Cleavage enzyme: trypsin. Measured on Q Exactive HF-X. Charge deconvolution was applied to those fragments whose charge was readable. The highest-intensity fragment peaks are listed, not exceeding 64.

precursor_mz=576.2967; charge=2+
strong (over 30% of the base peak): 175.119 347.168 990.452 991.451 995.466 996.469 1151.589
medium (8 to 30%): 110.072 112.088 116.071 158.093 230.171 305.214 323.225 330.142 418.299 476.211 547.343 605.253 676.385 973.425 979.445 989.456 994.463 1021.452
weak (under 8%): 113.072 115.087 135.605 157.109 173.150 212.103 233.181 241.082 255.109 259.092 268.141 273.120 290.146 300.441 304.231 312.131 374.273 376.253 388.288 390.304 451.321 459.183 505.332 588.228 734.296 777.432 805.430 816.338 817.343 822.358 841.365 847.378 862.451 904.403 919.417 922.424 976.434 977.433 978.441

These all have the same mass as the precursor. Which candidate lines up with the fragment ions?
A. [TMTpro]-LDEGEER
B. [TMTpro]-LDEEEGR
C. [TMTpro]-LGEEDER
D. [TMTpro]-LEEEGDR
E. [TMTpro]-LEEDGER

D

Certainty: very high, 99%
Annotated peaks:
112.088  immonium R-NH3
157.109  y1-H2O+
158.093  y1-NH3+
175.119  y1+
273.120  y2-NH3+
290.146  y2+
305.214  cleaved tag
330.142  y3-NH3+
347.168  y3+
390.304  a1+
418.299  b1+
459.183  y4-NH3+
476.211  y4+
547.343  b2+
588.228  y5-NH3+
605.253  y5+
676.385  b3+
734.296  y6+
777.432  a4+
805.430  b4+
862.451  b5+
1151.589  precursor+